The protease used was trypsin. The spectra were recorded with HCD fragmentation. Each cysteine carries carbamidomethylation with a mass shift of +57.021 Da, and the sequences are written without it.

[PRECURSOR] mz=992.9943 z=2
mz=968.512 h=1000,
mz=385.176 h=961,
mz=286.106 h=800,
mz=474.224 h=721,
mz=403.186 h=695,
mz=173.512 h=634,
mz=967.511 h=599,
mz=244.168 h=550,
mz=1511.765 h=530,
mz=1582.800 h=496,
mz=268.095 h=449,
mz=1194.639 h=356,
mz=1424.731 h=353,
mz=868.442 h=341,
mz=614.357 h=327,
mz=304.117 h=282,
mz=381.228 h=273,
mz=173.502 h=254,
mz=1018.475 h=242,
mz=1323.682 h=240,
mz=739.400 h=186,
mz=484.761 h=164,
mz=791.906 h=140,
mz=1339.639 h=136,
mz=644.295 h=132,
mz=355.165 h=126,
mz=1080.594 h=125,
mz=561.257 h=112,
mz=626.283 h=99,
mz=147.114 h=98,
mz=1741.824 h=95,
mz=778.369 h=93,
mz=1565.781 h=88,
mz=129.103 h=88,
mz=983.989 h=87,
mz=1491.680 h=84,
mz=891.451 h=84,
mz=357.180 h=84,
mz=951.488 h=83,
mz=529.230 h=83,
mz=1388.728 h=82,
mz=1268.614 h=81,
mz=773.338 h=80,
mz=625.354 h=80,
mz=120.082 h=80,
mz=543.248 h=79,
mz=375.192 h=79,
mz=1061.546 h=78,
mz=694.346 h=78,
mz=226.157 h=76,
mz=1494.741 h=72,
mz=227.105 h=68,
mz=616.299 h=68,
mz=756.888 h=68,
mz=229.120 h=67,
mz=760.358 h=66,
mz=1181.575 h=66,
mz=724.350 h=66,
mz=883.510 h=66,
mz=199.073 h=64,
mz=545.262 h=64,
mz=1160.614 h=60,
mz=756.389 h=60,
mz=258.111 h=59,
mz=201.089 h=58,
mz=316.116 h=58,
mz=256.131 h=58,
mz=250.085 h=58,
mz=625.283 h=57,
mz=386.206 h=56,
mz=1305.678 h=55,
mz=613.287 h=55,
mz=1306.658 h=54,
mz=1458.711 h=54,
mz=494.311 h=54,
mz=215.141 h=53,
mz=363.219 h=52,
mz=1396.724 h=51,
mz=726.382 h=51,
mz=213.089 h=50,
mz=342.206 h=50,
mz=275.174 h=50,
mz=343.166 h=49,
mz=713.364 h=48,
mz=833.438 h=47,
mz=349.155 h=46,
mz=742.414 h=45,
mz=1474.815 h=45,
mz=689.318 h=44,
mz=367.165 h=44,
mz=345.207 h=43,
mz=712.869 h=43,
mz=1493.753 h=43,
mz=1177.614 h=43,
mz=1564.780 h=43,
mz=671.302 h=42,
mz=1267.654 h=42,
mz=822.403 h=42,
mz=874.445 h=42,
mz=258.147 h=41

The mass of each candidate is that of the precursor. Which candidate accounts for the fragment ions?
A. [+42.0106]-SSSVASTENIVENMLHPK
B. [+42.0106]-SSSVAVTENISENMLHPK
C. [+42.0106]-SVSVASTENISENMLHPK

A - [+42.0106]-SSSVASTENIVENMLHPK. Ion types: b and y; matched: 24 for A, 16 for B and 10 for C.

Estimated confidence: high
Ion assignments:
b4-H2O	385.176
b3-H2O	286.106
b5	474.224
b4	403.186
y8	967.511
y2	244.168
y13	1511.765
y14	1582.800
y10	1194.639
y12	1424.731
y7	868.442
b3	304.117
y3	381.228
b10	1018.475
y11	1323.682
y6	739.400
y14(2+)	791.906
b7-H2O	644.295
y9	1080.594
b6	561.257
y1	147.114
b16	1741.824
y14-NH3	1565.781
y1-H2O	129.103
parent-H2O(2+)	983.989
b14	1491.680
int ENI	357.180
b8-H2O	773.338
y5	625.354
b6-H2O	543.248
a4	375.192
y2-H2O	226.157
y13-NH3	1494.741
y13(2+) M+1	756.888
int VE	229.120
b2-H2O	199.073
y13(2+)	756.389
y11-H2O	1305.678
y11-NH3	1306.658
y4	494.311
y3-H2O	363.219
int IVE	342.206
int VEN	343.166
y12(2+) M+1	713.364
y12(2+)	712.869
y13-H2O	1493.753
y10-NH3	1177.614
y14-H2O	1564.780
int SVA	258.147